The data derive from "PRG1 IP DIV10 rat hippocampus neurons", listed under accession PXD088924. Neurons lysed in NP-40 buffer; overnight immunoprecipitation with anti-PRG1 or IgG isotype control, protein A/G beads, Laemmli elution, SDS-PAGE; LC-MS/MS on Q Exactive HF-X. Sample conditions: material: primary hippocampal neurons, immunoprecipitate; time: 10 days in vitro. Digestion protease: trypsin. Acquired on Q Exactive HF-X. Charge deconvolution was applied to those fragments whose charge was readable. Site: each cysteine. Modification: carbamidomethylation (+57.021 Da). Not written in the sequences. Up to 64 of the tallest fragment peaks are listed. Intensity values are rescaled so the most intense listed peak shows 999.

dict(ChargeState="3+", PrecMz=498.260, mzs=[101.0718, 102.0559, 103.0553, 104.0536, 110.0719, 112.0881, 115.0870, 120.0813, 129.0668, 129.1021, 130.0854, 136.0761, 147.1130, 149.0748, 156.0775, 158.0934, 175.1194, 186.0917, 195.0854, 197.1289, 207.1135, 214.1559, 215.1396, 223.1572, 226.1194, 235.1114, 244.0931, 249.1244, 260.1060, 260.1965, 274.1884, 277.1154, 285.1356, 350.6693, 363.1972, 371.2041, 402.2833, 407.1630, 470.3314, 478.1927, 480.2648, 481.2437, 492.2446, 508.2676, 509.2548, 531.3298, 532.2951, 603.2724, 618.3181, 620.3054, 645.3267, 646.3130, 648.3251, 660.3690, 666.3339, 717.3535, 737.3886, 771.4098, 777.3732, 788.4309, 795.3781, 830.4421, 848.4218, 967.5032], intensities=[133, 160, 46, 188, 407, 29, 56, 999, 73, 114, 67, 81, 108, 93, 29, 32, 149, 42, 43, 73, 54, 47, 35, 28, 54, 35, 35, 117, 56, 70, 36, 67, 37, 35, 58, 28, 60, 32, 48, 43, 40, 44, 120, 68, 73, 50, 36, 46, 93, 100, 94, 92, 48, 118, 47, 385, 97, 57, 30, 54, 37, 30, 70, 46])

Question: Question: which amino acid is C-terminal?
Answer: Arginine [R].

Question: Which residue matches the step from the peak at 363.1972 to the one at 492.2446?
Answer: Measured gap 129.0474 versus residue mass 129.0426: a match to glutamate (E).

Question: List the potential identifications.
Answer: QLFHHLPQETSR
Confidence in the match: secure

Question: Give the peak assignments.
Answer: 175.1194 (y1), 363.1972 (y3), 492.2446 (y4), 620.3054 (y5), 717.3535 (y6), 830.4421 (y7), 967.5032 (y8), 158.0934 (y1-NH3), 603.2724 (y5-NH3), 350.6693 (y6-NH3^2), 371.2041 (b3-H2O), 508.2676 (b4-H2O), 509.2548 (b4-NH3), 645.3267 (b5-H2O), 646.3130 (b5-NH3), 101.0718 (a1), 214.1559 (a2), 226.1194 (int(PQ)), 285.1356 (int(FH)), 102.0559 (imm(E)), 110.0719 (imm(H)), 112.0881 (imm(R-NH3)), 120.0813 (imm(F))

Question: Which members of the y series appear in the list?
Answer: y1, y3, y4, y5, y6, y7 and y8.

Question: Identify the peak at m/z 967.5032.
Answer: Ion y8 is the peak at m/z 967.5032: the last 8 residues (HLPQETSR), charge 1+.

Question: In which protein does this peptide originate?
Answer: E3 SUMO-protein ligase RanBP2 (Ranbp2, A0A8I5YC36), residues 459 to 470 (not unique: other genes encoding it, 1).